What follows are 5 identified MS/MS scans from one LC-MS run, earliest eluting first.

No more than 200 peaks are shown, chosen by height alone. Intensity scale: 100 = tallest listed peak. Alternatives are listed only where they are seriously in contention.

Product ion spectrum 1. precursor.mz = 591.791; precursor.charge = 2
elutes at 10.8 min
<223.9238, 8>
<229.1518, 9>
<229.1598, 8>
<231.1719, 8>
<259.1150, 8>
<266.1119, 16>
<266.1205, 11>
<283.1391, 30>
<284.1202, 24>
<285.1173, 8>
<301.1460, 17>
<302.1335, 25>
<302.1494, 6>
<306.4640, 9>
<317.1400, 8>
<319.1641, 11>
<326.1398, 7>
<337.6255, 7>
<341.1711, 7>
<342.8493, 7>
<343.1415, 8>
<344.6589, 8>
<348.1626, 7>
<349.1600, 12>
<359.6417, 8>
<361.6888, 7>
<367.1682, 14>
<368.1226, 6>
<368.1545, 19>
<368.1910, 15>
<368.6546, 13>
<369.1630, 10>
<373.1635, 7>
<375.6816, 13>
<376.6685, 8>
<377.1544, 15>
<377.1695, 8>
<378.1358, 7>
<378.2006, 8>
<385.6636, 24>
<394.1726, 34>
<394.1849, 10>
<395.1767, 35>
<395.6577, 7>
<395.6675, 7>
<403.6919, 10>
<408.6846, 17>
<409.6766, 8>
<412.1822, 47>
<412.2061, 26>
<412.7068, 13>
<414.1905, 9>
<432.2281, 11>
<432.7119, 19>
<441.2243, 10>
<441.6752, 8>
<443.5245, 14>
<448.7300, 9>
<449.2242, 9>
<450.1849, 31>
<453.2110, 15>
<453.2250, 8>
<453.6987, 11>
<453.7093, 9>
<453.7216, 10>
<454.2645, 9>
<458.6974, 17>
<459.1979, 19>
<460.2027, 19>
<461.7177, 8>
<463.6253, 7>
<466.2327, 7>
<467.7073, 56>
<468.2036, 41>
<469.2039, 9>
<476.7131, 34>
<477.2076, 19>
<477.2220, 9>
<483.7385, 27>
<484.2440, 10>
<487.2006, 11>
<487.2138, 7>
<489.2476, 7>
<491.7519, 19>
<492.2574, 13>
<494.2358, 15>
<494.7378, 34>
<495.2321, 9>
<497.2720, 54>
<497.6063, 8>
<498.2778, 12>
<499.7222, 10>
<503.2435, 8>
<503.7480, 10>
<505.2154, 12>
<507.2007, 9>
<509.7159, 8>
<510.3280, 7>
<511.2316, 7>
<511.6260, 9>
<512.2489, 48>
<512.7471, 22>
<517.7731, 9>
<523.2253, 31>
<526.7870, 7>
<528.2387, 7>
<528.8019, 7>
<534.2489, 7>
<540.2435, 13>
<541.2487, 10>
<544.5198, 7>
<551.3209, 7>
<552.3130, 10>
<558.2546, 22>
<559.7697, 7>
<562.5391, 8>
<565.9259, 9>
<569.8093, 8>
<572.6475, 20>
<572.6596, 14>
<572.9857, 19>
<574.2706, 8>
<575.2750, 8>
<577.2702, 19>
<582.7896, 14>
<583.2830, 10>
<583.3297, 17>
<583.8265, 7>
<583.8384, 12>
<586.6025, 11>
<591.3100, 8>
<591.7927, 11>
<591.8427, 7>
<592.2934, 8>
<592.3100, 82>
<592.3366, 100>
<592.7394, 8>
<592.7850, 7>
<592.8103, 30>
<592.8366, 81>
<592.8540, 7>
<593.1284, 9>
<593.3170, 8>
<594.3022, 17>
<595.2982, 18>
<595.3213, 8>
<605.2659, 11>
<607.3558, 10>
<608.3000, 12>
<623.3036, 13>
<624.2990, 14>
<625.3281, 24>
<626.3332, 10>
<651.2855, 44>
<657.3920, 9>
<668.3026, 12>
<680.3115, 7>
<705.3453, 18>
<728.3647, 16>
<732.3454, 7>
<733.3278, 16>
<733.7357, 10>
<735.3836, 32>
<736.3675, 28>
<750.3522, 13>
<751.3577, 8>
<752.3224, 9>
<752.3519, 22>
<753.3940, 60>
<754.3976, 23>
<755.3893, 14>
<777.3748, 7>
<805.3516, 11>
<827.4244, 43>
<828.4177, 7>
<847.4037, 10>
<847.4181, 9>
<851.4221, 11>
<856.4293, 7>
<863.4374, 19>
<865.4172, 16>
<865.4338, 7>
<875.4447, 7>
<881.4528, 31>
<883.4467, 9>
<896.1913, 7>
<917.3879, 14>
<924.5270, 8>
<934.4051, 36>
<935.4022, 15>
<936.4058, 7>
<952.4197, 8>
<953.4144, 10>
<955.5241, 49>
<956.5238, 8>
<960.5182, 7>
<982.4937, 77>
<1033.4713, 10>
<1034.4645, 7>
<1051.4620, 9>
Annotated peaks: 231.1719 y2 +VL, 497.2720 y4 +HE, 625.3281 y5 +Q, 753.3940 y6 +Q, 881.4528 y7 +Q, 441.2243 y7^2, 982.4937 y8 +T, 491.7519 y8^2, 302.1335 b3 +EAT, 558.2546 b5 +QQ, 412.1822 b7^2 +QH, 952.4197 b8 +E, 476.7131 b8^2, 1051.4620 b9 +V, 608.3000 y5-NH3, 735.3836 y6-H2O, 736.3675 y6-NH3, 368.1910 y6-H2O^2, 863.4374 y7-H2O, 432.2281 y7-H2O^2, 432.7119 y7-NH3^2, 284.1202 b3-H2O, 540.2435 b5-H2O, 668.3026 b6-H2O, 805.3516 b7-H2O, 934.4051 b8-H2O, 467.7073 b8-H2O^2, 1033.4713 b9-H2O, 582.7896 prec-H2O^2, 583.2830 prec-NH3^2, 591.7927 prec^2, 394.1849 internal QQH, 494.2358 internal QHEV, 523.2253 internal QQHE, 492.2574 y8^2 iso1, 498.2778 y4 iso1, 592.2934 prec^2 iso1, 626.3332 y5 iso1, 754.3976 y6 iso1, 935.4022 b8-H2O iso1, 936.4058 b8-H2O iso2, 953.4144 b8 iso1
ID: EATQQQHEVL (secure, 99%)
Modified residues: none

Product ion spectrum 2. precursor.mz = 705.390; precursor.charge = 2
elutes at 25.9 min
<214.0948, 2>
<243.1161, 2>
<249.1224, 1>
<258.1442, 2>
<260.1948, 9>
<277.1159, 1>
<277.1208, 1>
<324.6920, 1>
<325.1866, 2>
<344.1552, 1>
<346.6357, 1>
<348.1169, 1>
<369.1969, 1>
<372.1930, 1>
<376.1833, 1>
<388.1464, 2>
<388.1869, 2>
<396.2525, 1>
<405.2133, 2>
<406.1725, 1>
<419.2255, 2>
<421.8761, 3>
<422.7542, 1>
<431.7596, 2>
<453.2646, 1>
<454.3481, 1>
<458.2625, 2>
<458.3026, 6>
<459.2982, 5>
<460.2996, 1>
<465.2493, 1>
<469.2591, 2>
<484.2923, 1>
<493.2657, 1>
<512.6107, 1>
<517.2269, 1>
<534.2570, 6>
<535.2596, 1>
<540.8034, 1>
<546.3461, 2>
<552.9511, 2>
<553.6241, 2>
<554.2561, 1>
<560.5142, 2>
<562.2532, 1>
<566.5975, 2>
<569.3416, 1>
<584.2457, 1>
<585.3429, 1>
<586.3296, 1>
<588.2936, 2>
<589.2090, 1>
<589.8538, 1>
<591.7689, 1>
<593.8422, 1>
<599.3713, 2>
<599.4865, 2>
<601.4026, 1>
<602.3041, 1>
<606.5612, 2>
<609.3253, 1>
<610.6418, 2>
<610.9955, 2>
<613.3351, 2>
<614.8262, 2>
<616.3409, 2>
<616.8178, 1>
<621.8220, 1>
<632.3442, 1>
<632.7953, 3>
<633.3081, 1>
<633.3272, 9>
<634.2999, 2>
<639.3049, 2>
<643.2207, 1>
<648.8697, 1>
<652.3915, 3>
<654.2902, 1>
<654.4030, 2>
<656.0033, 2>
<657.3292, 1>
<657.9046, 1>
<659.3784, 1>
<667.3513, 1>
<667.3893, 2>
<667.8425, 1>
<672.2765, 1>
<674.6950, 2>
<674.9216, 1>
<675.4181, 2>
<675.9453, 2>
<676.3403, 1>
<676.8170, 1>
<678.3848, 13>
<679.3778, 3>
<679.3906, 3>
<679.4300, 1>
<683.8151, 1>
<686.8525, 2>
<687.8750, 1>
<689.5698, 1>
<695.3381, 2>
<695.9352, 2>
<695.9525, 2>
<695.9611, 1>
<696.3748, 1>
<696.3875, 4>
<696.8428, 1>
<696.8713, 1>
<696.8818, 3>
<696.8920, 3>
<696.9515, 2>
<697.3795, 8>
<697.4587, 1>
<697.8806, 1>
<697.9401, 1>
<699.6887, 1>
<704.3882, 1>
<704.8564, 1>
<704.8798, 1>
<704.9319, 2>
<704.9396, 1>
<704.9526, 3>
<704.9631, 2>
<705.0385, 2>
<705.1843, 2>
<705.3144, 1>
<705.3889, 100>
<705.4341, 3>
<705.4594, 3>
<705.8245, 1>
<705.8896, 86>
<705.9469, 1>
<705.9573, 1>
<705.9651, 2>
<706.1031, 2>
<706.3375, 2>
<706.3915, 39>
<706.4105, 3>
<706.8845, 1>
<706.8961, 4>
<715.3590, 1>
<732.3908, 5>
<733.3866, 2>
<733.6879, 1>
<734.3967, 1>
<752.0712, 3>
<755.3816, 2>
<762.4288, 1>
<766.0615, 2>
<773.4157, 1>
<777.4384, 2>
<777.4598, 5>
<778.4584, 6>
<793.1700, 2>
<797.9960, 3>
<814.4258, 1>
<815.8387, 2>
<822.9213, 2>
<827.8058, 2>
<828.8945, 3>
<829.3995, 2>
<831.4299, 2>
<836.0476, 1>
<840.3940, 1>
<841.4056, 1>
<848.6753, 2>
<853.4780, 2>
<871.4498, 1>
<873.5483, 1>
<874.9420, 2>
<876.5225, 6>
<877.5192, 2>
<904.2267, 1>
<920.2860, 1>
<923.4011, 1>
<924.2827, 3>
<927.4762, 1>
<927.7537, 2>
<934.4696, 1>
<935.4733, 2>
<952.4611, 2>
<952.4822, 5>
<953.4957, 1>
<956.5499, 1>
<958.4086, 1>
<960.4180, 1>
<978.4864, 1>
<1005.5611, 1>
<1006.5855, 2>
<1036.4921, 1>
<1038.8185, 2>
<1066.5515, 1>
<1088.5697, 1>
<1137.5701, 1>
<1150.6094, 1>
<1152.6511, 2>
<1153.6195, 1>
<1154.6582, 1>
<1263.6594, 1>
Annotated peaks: 260.1948 y2 +LK, 458.3026 y4 +PT, 678.3848 y6 +GY, 777.4598 y7 +V, 876.5225 y8 +V, 1005.5611 y9 +E, 1152.6511 y10 +F, 258.1442 b2 +KE, 405.2133 b3 +F, 534.2570 b4 +E, 633.3272 b5 +V, 732.3908 b6 +V, 952.4822 b8 +GY, 1263.6594 b11 +PTL, 632.3442 b11^2, 388.1869 b3-NH3, 517.2269 b4-NH3, 715.3590 b6-NH3, 934.4696 b8-H2O, 935.4733 b8-NH3, 696.3875 prec-H2O^2, 705.3889 prec^2, 535.2596 b4 iso1, 679.3906 y6 iso1, 877.5192 y8 iso1
ID: KEFEVVGYPTLK (secure, 99%)
Modified residues: none

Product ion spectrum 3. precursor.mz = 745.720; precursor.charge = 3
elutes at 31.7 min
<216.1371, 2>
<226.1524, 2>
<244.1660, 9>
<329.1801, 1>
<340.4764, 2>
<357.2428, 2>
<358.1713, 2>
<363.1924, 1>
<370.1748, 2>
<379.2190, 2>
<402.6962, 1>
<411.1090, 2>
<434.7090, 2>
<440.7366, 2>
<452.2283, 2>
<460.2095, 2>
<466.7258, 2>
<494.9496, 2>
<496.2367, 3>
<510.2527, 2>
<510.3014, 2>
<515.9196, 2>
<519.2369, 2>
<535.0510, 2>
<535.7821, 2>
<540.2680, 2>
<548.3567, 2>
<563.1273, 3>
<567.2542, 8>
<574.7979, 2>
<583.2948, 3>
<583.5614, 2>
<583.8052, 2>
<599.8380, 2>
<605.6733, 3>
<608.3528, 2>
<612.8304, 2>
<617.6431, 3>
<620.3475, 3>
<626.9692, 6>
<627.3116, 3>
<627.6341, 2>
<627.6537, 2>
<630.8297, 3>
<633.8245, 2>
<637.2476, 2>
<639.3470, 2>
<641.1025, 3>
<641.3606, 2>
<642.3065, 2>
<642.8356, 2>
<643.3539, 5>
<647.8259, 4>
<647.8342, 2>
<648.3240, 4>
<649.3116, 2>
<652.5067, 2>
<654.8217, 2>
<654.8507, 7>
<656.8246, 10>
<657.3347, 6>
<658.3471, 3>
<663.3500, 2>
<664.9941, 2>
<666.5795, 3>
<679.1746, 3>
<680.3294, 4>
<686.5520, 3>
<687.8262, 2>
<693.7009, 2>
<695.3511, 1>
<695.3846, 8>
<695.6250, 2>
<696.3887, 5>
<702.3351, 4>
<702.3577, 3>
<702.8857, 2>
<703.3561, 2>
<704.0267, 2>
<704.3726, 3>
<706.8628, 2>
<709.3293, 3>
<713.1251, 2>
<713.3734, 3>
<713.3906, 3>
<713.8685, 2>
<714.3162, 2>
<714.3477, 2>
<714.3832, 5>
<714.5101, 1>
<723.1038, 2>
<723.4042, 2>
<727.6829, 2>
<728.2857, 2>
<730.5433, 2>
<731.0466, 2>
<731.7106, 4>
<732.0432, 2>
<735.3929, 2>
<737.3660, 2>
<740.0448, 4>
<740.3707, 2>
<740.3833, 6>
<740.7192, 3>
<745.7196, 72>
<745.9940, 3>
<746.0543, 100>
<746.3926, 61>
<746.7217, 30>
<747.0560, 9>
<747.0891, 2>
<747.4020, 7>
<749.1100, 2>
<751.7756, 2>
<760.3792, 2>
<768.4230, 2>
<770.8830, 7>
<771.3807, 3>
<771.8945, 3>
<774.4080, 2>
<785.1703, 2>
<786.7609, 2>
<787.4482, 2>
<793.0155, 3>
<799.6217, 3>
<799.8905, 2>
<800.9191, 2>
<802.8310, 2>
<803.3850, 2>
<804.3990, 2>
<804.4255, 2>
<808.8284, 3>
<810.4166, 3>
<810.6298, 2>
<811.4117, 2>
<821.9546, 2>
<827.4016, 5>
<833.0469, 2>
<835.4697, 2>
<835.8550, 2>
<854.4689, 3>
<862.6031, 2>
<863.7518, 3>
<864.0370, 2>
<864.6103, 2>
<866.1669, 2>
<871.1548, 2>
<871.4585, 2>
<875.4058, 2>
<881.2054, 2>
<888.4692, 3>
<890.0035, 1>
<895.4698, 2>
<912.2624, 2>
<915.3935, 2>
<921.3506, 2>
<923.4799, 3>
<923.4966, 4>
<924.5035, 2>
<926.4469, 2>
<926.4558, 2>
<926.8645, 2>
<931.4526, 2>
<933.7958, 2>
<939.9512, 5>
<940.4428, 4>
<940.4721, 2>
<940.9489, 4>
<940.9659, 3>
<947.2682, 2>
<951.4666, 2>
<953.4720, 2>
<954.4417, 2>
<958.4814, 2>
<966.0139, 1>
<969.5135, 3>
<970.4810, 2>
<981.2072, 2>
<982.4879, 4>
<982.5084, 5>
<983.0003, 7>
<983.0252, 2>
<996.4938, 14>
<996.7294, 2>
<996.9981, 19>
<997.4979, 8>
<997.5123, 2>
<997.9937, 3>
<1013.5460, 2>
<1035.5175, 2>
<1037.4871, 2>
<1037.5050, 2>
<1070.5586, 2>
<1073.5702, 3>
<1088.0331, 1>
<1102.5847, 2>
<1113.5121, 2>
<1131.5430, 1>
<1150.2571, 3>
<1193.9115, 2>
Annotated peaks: 244.1660 y2 +PK, 357.2428 y3 +L, 608.3528 y6 +GGH, 695.3846 y7 +S, 810.4166 y8 +D, 923.4966 y9 +L, 1070.5586 y10 +F, 535.7821 y10^2, 599.8380 y11^2 +K, 643.3539 y12^2 +S, 888.4692 y16^2, 460.2095 b4, 702.3351 b6 +LE, 803.3850 b7 +T, 1037.5050 b9 +FS, 583.2948 b10^2 +K, 656.8246 b11^2 +F, 713.3734 b12^2 +L, 770.8830 b13^2 +D, 939.9512 b17^2, 996.4938 b18^2 +L, 466.7258 b8-H2O^2, 510.2527 b9-H2O^2, 647.8259 b11-H2O^2, 704.3726 b12-H2O^2, 931.4526 b17-NH3^2, 740.0448 prec-NH3^3, 745.7196 prec^3, 648.3240 b11-H2O^2 iso1, 696.3887 y7 iso1, 713.8685 b12^2 iso1, 740.3833 prec-NH3^3 iso1, 740.7192 prec-NH3^3 iso2, 746.0543 prec^3 iso1, 746.3926 prec^3 iso2, 746.7217 prec^3 iso3, 771.3807 b13^2 iso1, 924.5035 y9 iso1, 996.9981 b18^2 iso1, 997.4979 b18^2 iso2, 997.9937 b18^2 iso3
ID: STRDLETFSKFLDSGGHLPK (secure, 99%)
Modified residues: none

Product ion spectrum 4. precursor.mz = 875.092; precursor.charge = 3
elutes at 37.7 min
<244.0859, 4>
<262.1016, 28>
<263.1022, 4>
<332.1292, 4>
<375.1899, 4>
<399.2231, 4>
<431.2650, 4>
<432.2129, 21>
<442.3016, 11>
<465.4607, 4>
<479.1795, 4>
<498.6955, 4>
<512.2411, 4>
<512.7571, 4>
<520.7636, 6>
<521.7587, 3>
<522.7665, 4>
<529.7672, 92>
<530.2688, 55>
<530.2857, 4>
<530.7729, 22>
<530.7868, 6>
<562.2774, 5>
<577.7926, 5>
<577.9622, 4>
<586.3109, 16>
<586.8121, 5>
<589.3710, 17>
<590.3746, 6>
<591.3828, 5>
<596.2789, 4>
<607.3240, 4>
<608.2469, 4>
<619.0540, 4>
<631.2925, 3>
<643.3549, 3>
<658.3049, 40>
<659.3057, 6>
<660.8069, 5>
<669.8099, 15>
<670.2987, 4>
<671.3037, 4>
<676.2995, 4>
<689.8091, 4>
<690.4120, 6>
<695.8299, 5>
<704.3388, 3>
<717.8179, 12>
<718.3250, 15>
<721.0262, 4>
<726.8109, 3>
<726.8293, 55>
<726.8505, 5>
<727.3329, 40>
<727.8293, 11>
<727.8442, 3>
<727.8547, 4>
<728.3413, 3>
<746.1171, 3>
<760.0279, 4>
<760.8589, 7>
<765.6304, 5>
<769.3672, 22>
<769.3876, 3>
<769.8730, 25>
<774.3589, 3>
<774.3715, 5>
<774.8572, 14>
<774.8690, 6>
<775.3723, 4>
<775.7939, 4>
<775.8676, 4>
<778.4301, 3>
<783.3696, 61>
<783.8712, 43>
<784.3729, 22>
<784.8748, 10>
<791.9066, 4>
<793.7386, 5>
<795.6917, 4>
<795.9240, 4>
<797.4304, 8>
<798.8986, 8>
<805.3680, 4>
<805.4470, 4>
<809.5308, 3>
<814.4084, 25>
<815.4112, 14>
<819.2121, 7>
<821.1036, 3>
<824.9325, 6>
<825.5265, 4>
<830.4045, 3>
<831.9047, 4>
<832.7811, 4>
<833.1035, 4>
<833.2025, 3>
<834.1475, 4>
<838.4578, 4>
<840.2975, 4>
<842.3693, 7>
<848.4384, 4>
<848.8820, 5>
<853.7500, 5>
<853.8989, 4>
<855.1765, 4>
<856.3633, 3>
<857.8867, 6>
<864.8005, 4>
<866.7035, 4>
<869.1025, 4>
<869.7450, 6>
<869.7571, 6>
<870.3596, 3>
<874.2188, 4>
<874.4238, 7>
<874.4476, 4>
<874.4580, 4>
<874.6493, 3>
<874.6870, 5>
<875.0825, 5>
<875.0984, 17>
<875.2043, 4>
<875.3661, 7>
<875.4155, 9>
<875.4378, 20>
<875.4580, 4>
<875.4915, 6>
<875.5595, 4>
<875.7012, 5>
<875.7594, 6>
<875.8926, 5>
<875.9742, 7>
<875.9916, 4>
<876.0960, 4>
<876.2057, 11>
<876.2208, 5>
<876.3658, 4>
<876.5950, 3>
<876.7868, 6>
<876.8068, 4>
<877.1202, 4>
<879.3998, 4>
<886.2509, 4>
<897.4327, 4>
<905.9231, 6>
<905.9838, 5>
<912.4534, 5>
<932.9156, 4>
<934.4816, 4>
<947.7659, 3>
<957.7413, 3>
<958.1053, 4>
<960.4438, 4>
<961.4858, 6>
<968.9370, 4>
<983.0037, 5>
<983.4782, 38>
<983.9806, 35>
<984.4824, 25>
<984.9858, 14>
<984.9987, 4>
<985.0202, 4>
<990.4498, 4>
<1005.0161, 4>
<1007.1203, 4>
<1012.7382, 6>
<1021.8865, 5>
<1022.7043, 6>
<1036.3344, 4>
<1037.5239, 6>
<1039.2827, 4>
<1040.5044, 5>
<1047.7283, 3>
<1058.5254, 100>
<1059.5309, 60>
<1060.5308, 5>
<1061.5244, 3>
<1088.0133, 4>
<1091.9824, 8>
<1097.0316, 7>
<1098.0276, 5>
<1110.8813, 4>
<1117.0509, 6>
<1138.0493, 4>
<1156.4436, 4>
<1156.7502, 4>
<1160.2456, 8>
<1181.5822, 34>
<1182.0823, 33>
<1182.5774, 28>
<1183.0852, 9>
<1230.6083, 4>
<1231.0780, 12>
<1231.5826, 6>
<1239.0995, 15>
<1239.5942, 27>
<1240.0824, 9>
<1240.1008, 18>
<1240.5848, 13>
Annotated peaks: 262.1016 y2 +DQ, 375.1899 y3 +L, 432.2129 y4 +G, 658.3049 y6 +PE, 814.4084 y7 +R, 961.4858 y8 +F, 1058.5254 y9 +P, 529.7672 y9^2, 586.3109 y10^2 +L, 442.3016 b4, 589.3710 b5 +F, 690.4120 b6 +T, 805.4470 b7 +D, 669.8099 b12^2, 726.8293 b13^2 +N, 783.3696 b14^2 +L, 831.9047 b15^2 +P, 983.4782 b17^2 +FR, 1181.5822 b21^2, 1239.0995 b22^2 +D, 1040.5044 y9-H2O, 520.7636 y9-H2O^2, 577.7926 y10-NH3^2, 596.2789 b11-H2O^2, 660.8069 b12-H2O^2, 717.8179 b13-H2O^2, 718.3250 b13-NH3^2, 774.3715 b14-H2O^2, 774.8572 b14-NH3^2, 1088.0133 b19-NH3^2, 479.1795 internal FTDD, 530.2688 internal FRPE, 263.1022 y2 iso1, 586.8121 y10^2 iso1, 590.3746 b5 iso1, 591.3828 b5 iso2, 659.3057 y6 iso1, 727.3329 b13^2 iso1, 727.8293 b13^2 iso2, 774.8690 b14-H2O^2 iso1, 775.3723 b14-H2O^2 iso2, 775.8676 b14-H2O^2 iso3, 783.8712 b14^2 iso1, 784.3729 b14^2 iso2, 784.8748 b14^2 iso3, 815.4112 y7 iso1, 983.9806 b17^2 iso1, 984.4824 b17^2 iso2, 984.9858 b17^2 iso3, 1059.5309 y9 iso1, 1060.5308 y9 iso2, 1182.0823 b21^2 iso1, 1182.5774 b21^2 iso2, 1183.0852 b21^2 iso3, 1239.5942 b22^2 iso1, 1240.1008 b22^2 iso2
ID: SKLLFTDDSDSENLPFRPEGLDQ (secure, 99%)
Modified residues: none

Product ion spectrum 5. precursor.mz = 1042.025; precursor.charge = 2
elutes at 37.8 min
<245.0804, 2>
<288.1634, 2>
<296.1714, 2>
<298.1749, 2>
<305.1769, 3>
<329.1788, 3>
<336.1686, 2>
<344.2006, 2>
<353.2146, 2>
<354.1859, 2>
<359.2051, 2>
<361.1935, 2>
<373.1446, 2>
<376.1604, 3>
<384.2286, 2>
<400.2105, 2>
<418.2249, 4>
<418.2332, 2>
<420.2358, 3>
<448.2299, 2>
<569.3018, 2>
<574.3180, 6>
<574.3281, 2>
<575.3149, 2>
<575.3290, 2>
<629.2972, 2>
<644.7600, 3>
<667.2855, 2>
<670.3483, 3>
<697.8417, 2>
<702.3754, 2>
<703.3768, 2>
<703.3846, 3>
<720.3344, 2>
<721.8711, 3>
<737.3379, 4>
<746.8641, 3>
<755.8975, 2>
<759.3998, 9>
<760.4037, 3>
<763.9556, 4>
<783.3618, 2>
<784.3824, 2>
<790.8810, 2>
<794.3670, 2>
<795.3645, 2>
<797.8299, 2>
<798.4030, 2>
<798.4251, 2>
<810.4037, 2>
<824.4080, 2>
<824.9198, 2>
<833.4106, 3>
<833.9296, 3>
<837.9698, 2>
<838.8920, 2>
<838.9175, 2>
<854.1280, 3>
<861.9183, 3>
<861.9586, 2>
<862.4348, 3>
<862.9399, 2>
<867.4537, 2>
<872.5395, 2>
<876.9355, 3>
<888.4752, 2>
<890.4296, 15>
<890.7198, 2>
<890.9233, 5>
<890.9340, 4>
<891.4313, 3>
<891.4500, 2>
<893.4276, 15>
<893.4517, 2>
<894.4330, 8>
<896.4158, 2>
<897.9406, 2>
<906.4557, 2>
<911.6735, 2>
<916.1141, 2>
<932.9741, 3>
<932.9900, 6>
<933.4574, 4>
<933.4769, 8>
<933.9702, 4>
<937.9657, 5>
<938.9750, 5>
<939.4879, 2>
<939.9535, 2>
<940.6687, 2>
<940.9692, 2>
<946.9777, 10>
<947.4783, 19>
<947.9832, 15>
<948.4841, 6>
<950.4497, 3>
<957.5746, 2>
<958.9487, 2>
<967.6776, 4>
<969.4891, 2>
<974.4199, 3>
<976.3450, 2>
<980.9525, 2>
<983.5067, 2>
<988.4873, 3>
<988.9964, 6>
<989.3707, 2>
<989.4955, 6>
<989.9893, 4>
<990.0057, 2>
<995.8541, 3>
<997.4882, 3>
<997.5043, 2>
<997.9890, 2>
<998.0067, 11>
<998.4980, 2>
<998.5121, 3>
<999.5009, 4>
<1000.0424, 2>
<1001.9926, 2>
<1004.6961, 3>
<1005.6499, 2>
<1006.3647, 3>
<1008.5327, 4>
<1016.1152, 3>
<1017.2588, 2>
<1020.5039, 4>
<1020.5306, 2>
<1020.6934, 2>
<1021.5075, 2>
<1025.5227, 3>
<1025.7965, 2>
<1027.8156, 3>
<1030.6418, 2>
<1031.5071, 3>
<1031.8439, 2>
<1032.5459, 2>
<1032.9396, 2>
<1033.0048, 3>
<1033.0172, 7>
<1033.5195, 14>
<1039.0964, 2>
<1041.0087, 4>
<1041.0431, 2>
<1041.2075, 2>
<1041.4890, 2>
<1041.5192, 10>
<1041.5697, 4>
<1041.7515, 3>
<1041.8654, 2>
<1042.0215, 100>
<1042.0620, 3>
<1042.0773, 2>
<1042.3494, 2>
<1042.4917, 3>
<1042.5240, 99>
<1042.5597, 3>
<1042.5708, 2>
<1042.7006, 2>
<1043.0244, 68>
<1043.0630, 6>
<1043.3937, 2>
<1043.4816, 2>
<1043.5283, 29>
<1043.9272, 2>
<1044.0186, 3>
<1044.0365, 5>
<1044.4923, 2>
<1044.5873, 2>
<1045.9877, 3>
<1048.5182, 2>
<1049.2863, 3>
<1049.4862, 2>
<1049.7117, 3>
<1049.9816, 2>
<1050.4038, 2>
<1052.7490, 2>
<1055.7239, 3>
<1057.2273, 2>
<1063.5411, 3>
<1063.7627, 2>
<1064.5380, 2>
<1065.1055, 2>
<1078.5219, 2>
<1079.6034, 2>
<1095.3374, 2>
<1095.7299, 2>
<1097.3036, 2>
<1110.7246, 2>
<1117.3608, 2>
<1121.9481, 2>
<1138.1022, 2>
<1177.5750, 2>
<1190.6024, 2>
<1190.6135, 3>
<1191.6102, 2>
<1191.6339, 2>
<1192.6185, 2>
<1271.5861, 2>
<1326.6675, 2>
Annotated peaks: 418.2332 y5, 574.3180 y7 +GV, 702.3754 y9 +GA, 759.3998 y10 +G, 906.4557 y11 +F, 1020.5039 y13 +GG, 1190.6135 y15 +GL, 361.1935 b3 +FRG, 448.2299 b4 +S, 737.3379 b7 +MGT, 794.3670 b8 +G, 893.4276 b9 +V, 950.4497 b10 +G, 1063.5411 b11 +L, 1177.5750 b13 +GG, 833.4106 b19^2, 861.9183 b20^2 +G, 890.4296 b21^2 +G, 946.9777 b22^2 +I, 997.4882 b23^2 +T, 400.2105 y5-H2O, 746.8641 b17-NH3^2, 824.4080 b19-H2O^2, 937.9657 b22-H2O^2, 988.4873 b23-H2O^2, 988.9964 b23-NH3^2, 420.2358 a4, 1033.0172 prec-H2O^2, 1033.5195 prec-NH3^2, 1042.0215 prec^2, 329.1788 internal GGIT, 703.3768 y9 iso1, 760.4037 y10 iso1, 795.3645 b8 iso1, 890.9233 b21^2 iso1, 890.9340 b21^2 iso1, 891.4313 b21^2 iso2, 894.4330 b9 iso1, 947.4783 b22^2 iso1, 947.9832 b22^2 iso2, 948.4841 b22^2 iso3, 989.4955 b23-NH3^2 iso1, 989.9893 b23-NH3^2 iso2, 990.0057 b23-NH3^2 iso2, 997.9890 b23^2 iso1, 998.4980 b23^2 iso2, 1021.5075 y13 iso1, 1064.5380 b11 iso1, 1191.6102 y15 iso1, 1192.6185 y15 iso2
ID: FRGSMGTGVGLGGFGGAGVGGITA (secure, 99%)
Modified residues: none

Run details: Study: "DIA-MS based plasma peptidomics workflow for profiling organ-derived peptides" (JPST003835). Sampled organism(s): Mus musculus. Was there a digestion step? No, the peptides were measured without protease treatment. Spectra from timsTOF HT.